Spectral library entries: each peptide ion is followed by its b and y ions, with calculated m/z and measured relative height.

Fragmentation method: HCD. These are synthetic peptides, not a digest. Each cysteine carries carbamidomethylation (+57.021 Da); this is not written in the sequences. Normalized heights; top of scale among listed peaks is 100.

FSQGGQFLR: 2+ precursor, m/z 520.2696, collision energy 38
(892.4636 | 40) (y8)
(805.4315 | 40) (y7)
(677.3729 | 100) (y6)
(620.3515 | 20) (y5)
(605.2678 | 1) (b6)
(563.3300 | 6) (y4)
(435.2714 | 20) (y3)
(288.2030 | 15) (y2)
(235.1077 | 9) (b2)
(175.1190 | 34) (y1)

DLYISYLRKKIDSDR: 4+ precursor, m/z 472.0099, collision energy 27
(747.4254 | 7) (y12²⁺)
(690.8834 | 62) (y11²⁺)
(647.3673 | 6) (y10²⁺)
(640.8717 | 1) (b10²⁺)
(605.2889 | 3) (y5)
(590.6685 | 1) (y14³⁺)
(565.8356 | 2) (y9²⁺)
(552.9738 | 100) (y13³⁺)
(509.2936 | 1) (y8²⁺)
(498.6193 | 41) (y12³⁺)
(492.2049 | 2) (y4)
(460.9247 | 20) (y11³⁺)
(431.9140 | 2) (y10³⁺)
(392.1816 | 2) (b3)
(377.1779 | 2) (y3)
(367.1956 | 1) (y6²⁺)
(229.1183 | 10) (b2)
(175.1190 | 3) (y1)

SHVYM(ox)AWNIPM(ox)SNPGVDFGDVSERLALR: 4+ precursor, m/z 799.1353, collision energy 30
(1262.6852 | 8) (y11)
(1118.5088 | 22) (b9)
(1038.5126 | 83) (y19²⁺)
(1005.4247 | 32) (b8)
(989.9862 | 12) (y18²⁺)
(969.4460 | 9) (b26³⁺)
(957.4582 | 6) (y25³⁺)
(916.4685 | 38) (y17²⁺)
(891.3818 | 12) (b7)
(872.9525 | 8) (y16²⁺)
(815.9310 | 100) (y15²⁺)
(768.3865 | 8) (y21³⁺)
(767.4046 | 20) (y14²⁺)
(738.8939 | 5) (y13²⁺)
(730.3721 | 12) (y20³⁺)
(705.3025 | 37) (b6)
(692.6775 | 42) (y19³⁺)
(689.3597 | 8) (y12²⁺)
(634.2654 | 11) (b5)
(631.8462 | 36) (y11²⁺)
(559.7581 | 11) (b9²⁺)
(544.2898 | 8) (y15³⁺)
(503.2160 | 10) (b8²⁺)
(487.2299 | 13) (b4)
(472.2878 | 6) (y8²⁺)
(446.1945 | 13) (b7²⁺)
(324.1666 | 17) (b3)
(317.6363 | 6) (b5²⁺)
(225.0982 | 17) (b2)
(175.1190 | 26) (y1)

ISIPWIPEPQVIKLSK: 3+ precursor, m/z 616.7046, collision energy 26
(1251.7671 | 6) (y11)
(1138.6830 | 58) (y10)
(912.5877 | 8) (y8)
(868.0113 | 4) (y15²⁺)
(824.4952 | 6) (y14²⁺)
(767.9532 | 100) (y13²⁺)
(719.4268 | 6) (y12²⁺)
(687.4763 | 2) (y6)
(626.3872 | 17) (y11²⁺)
(597.3395 | 1) (b5)
(588.4079 | 2) (y5)
(569.8452 | 28) (y10²⁺)
(475.3239 | 2) (y4)
(456.7975 | 14) (y8²⁺)
(347.2289 | 1) (y3)
(314.2074 | 3) (b3)
(201.1234 | 15) (b2)
(147.1128 | 1) (y1)

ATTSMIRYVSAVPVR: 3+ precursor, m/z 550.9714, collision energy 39
(924.4608 | 2) (b8)
(890.5094 | 10) (y8)
(790.4349 | 6) (y14²⁺)
(761.3975 | 5) (b7)
(739.9110 | 48) (y13²⁺)
(727.4461 | 11) (y7)
(689.3872 | 23) (y12²⁺)
(645.8712 | 21) (y11²⁺)
(628.3777 | 31) (y6)
(580.3510 | 13) (y10²⁺)
(541.3456 | 11) (y5)
(523.8089 | 7) (y9²⁺)
(470.3085 | 7) (y4)
(371.2401 | 37) (y3)
(274.1874 | 6) (y2)
(271.1765 | 6) (y5²⁺)
(186.1237 | 5) (y3²⁺)
(175.1190 | 100) (y1)
(173.0921 | 15) (b2)

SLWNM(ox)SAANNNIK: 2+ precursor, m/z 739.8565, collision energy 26
(1278.5896 | 22) (y11)
(1219.5160 | 7) (b11)
(1092.5103 | 86) (y10)
(978.4673 | 57) (y9)
(831.4319 | 93) (y8)
(744.3999 | 43) (y7)
(735.3130 | 6) (b6)
(696.3405 | 8) (y12²⁺)
(673.3628 | 50) (y6)
(648.2810 | 19) (b5)
(639.7984 | 100) (y11²⁺)
(602.3256 | 21) (y5)
(546.7587 | 30) (y10²⁺)
(501.2456 | 15) (b4)
(489.7373 | 16) (y9²⁺)
(488.2827 | 12) (y4)
(387.2027 | 24) (b3)
(374.2398 | 8) (y3)
(260.1969 | 8) (y2)
(201.1234 | 23) (b2)
(147.1128 | 22) (y1)

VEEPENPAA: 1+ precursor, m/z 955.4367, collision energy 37
(698.2991 | 3) (b6)
(598.2831 | 12) (y6)
(584.2562 | 12) (b5)
(455.2137 | 8) (b4)
(372.1878 | 22) (y4)
(358.1609 | 29) (b3)
(258.1448 | 100) (y3)
(229.1183 | 74) (b2)
(161.0921 | 9) (y2)

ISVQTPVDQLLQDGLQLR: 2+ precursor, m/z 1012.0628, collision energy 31
(1723.9337 | 2) (y15)
(1595.8751 | 19) (y14)
(1494.8275 | 100) (y13)
(1397.7747 | 6) (y12)
(1298.7063 | 22) (y11)
(1183.6793 | 19) (y10)
(1081.5887 | 2) (b10)
(1055.6207 | 14) (y9)
(968.5048 | 1) (b9)
(942.5367 | 30) (y8)
(840.4462 | 1) (b8)
(829.4526 | 26) (y7)
(798.4412 | 6) (y14²⁺)
(747.9174 | 18) (y13²⁺)
(725.4192 | 1) (b7)
(701.3940 | 19) (y6)
(626.3508 | 1) (b6)
(586.3671 | 47) (y5)
(529.2980 | 9) (b5)
(428.2504 | 9) (b4)
(416.2616 | 10) (y3)
(300.1918 | 2) (b3)
(288.2030 | 8) (y2)
(201.1234 | 12) (b2)
(175.1190 | 11) (y1)

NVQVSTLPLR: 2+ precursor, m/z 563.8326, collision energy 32
(913.5466 | 87) (y8)
(785.4880 | 75) (y7)
(686.4196 | 100) (y6)
(599.3875 | 19) (y5)
(528.2776 | 1) (b5)
(498.3398 | 13) (y4)
(457.2769 | 1) (y8²⁺)
(441.2456 | 7) (b4)
(385.2558 | 35) (y3)
(343.7134 | 1) (y6²⁺)
(342.1772 | 41) (b3)
(288.2030 | 1) (y2)
(214.1186 | 33) (b2)
(175.1190 | 9) (y1)

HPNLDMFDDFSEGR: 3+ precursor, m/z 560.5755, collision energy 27
(1085.4357 | 26) (b9)
(972.4058 | 12) (y8)
(970.4088 | 6) (b8)
(855.3818 | 13) (b7)
(825.3373 | 59) (y7)
(710.3104 | 51) (y6)
(708.3134 | 100) (b6)
(595.2834 | 45) (y5)
(577.2729 | 42) (b5)
(486.7065 | 2) (y8²⁺)
(462.2459 | 7) (b4)
(448.2150 | 91) (y4)
(428.1945 | 5) (b7²⁺)
(361.1830 | 19) (y3)
(349.1619 | 2) (b3)
(298.1454 | 5) (y5²⁺)
(289.1401 | 2) (b5²⁺)
(235.1190 | 12) (b2)
(232.1404 | 17) (y2)
(175.1190 | 3) (y1)

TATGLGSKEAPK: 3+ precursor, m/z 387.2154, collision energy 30
(886.4993 | 20) (y9)
(829.4778 | 16) (y8)
(716.3937 | 100) (y7)
(659.3723 | 17) (y6)
(588.2988 | 1) (b7)
(572.3402 | 12) (y5)
(529.7957 | 21) (y11²⁺)
(494.2771 | 77) (y10²⁺)
(444.2453 | 38) (y4)
(443.7533 | 55) (y9²⁺)
(415.2425 | 27) (y8²⁺)
(358.7005 | 20) (y7²⁺)
(330.1898 | 4) (y6²⁺)
(315.2027 | 27) (y3)
(274.1397 | 1) (b3)
(244.1656 | 56) (y2)
(173.0921 | 53) (b2)
(147.1128 | 15) (y1)